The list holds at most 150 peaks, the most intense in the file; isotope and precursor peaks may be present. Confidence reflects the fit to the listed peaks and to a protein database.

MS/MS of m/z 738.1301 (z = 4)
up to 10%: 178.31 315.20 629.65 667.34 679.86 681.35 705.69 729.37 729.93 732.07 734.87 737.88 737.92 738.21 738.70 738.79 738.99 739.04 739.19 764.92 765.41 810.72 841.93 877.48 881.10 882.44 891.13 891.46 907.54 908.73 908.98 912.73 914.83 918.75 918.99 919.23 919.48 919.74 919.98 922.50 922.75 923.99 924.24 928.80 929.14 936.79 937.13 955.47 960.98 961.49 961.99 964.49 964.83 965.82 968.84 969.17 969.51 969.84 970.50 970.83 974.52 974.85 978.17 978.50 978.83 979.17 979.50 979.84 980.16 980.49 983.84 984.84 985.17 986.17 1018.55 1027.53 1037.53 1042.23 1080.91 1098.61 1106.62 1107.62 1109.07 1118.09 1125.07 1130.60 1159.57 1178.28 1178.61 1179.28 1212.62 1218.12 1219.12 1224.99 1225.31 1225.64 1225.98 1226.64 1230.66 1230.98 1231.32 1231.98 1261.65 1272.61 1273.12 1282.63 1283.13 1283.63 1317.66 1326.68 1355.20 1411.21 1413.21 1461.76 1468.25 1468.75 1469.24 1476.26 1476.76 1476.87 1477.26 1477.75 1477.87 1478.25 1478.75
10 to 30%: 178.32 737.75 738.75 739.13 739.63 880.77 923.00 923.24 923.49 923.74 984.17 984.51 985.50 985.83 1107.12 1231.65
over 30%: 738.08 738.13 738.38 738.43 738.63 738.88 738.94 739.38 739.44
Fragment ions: 681.35 z11(2+); 960.98 z16(2+); 1317.66 z23(2+); 1125.07 c21(2+); 1282.63 c23(2+); 738.13 prec(4+); 983.84 prec(3+); 738.38 prec(4+) 13C; 738.63 prec(4+) 13C2; 961.49 z16(2+) 13C; 961.99 z16(2+) 13C2; 984.17 prec(3+) 13C; 984.51 prec(3+) 13C2; 984.84 prec(3+) 13C3; 1283.13 c23(2+) 13C; 1283.63 c23(2+) 13C2
ID: LADEVGDTVLFPVSEAIDKTMWEQKK
Confidence in the match: good
Modifications: none | Elemental formula: C132H209N31O43S | Calculated monoisotopic mass: 2948.4841 Da | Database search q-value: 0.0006 | Precursor neutral mass: 2948.491 Da

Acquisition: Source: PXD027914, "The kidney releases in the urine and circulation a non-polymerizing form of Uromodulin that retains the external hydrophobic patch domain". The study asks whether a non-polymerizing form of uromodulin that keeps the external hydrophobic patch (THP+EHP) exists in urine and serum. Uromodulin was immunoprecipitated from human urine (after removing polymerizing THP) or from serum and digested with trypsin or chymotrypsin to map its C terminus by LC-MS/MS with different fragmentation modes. Sample conditions: organism: Homo sapiens; method: Orbitrap Fusion Lumos, trypsin digest, EThcD. Proteins were proteolysed with trypsin. MS2 fragmentation method: EThcD.